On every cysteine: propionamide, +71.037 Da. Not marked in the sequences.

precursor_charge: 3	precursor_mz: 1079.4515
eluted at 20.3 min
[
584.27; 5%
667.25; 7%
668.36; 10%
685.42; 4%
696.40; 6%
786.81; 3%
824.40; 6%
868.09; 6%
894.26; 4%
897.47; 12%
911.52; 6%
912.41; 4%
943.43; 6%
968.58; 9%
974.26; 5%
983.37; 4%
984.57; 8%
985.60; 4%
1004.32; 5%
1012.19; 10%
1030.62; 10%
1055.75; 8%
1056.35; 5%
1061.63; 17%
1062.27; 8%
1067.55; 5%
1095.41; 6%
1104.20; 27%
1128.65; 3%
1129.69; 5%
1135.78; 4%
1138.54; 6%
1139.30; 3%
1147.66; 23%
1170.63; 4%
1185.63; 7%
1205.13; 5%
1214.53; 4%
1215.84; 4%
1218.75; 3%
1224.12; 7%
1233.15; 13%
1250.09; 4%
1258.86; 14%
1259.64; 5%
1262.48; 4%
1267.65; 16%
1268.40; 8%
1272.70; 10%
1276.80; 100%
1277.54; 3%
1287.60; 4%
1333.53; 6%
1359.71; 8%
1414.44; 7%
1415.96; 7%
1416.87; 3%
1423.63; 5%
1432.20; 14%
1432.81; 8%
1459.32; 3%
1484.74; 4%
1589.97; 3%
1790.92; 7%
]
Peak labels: 1276.80 [y31^2] | 1104.20 [y27^2] | 1147.66 [y28^2] | 1267.65 [y31-H2O^2] | 1432.20 [y34^2] | 1233.15 [y30^2] | 897.47 [y11] | 1030.62 [b11] | 1272.70 [y16] | 1012.19 [y25^2] | 668.36 [b7-NH3] | 968.58 [y24^2] | 1055.75 [y26^2] | 984.57 [y12] | 1359.71 [y17] | 1790.92 [b20] | 1185.63 [y15] | 868.09 [y22^2] | 911.52 [y23^2] | 943.43 [b10] | 696.40 [y8] | 1214.53 [b13] | 685.42 [b7] | 985.60 [y12 iso1] | 1170.63 [b27^2] | 1484.74 [b16-H2O] | 1218.75 [b29-H2O^2] | 1128.65 [y14]
Best hit: GDNSPTISGNSPSSNSSGGSSSSGGSSGGSSGGSSSSK
Assignment confidence: 99%
Next best: none
Modified residues: none
Protein match: Hemagglutinin/adhesin cwpV (cwpV, Q188W0)
Taxon: Clostridioides difficile

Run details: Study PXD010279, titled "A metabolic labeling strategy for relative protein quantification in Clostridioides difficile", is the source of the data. The sample derives from Clostridioides difficile 630. The digest was prepared with trypsin. Instrument = LTQ Orbitrap Velos; fragmentation = CID. Fragment tolerance: 0.5 m/z.